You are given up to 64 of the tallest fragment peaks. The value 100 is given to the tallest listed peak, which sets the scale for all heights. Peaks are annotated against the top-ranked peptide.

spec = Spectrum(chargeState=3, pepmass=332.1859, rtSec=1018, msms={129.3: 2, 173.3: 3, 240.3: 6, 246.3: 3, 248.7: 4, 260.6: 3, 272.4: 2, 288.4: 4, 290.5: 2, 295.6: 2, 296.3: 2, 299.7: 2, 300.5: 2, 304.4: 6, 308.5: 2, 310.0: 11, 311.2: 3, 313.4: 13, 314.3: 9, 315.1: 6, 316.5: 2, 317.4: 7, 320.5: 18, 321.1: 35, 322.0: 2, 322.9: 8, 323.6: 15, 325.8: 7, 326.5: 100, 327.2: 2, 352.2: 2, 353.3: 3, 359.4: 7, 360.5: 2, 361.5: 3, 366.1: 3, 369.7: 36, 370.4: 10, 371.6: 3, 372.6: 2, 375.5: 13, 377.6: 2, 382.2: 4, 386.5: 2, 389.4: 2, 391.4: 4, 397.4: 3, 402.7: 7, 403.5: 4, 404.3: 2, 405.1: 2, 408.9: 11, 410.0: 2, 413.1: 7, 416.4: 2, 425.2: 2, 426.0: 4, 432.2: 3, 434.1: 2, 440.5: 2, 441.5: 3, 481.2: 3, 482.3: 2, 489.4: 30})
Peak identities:
313.4  y5++
326.5  p-H2O+++
369.7  y6++
375.5  b6++
Putative IDs:
- QQIEHLAR, firm
Formula: C42H71N15O13
Calculated mass: 993.5356 Da
Neutral mass: 993.536 Da
Order not shown by the fragments: E4-L6, A7-R8

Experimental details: The sample was prepared from Magallana gigas. Sample details: material: gill mitochondria; extract: phosphoprotein-enriched mitochondrial proteins. Peptides were produced with trypsin as the protease. Fragmented by CID. Fragments were measured at unit resolution, so match them within 0.5 m/z.